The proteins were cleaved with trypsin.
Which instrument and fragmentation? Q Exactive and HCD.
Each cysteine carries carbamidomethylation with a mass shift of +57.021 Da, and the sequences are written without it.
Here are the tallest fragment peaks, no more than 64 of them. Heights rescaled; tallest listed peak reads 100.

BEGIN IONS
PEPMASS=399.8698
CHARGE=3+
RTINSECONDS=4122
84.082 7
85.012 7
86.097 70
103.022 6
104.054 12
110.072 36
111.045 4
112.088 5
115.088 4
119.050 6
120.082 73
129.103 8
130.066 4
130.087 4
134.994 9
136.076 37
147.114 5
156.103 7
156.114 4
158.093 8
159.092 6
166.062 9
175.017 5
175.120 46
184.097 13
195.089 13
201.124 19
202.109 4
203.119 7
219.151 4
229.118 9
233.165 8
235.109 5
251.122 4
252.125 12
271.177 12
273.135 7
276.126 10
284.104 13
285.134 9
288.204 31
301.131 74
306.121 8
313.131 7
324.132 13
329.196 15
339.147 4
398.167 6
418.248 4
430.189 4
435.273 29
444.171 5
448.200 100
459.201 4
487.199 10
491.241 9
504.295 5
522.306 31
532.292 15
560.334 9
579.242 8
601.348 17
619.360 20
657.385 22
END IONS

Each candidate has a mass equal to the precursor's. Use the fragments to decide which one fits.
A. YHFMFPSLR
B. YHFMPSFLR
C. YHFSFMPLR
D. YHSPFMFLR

B, that is, YHFMPSFLR. Matched b and y ions by option: 6 for A, 8 for B, 4 for C and 4 for D.

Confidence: almost certain, 99%
Peaks accounted for: 86.10 [immonium L/I]; 104.05 [immonium M]; 110.07 [immonium H]; 112.09 [immonium R-NH3]; 120.08 [immonium F]; 136.08 [immonium Y]; 158.09 [y1-NH3]; 175.12 [y1]; 235.11 [internal SF]; 271.18 [y2-NH3]; 273.14 [a2]; 285.13 [internal HF]; 288.20 [y2]; 301.13 [b2]; 418.25 [y3-NH3]; 430.19 [b3-H2O]; 435.27 [y3]; 448.20 [b3]; 504.30 [y4-H2O]; 522.31 [y4]; 579.24 [b4]; 601.35 [y5-H2O]; 619.36 [y5]